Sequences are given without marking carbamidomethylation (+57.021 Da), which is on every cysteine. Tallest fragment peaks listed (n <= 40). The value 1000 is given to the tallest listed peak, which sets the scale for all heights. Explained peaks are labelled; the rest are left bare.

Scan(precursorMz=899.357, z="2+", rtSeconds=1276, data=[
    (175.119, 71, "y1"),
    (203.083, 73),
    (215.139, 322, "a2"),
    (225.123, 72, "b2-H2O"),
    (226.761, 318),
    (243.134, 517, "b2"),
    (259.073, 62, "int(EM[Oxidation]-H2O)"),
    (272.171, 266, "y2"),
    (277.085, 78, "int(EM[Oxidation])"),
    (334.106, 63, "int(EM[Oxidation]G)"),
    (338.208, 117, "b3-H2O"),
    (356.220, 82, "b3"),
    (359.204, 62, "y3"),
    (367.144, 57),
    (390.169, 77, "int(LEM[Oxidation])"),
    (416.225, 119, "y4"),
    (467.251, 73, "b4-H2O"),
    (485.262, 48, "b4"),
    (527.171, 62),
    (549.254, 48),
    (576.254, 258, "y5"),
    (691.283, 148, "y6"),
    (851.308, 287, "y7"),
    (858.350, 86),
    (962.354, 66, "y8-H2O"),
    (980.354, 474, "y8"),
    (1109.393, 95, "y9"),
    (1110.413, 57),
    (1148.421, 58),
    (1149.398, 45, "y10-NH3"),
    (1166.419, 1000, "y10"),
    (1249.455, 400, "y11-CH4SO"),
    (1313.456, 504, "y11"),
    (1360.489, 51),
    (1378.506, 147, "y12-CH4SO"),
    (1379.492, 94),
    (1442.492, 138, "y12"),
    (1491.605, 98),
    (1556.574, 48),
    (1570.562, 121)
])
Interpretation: ELLEM[Oxidation]GEECDCGSPR [near certain, 99%]
Molecular formula: C69H112N20O30S3
Explained intensity: 83%
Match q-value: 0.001
From protein: Snake venom metalloproteinase (A0A1L8D5X6)
Position in protein: 409-423
Observed mass: 1796.699 Da
Termini: one end was not made by the enzyme
Residues the ladder does not order: E1-L2

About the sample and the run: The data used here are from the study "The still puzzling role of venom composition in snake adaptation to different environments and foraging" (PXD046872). Sample details: material: venom (pooled per species); extract: in-solution tryptic digest (FASP); setting: wild-caught, Amazon rainforest. The protein sample was treated with trypsin for digestion. The instrument in this experiment was Orbitrap Exploris 480.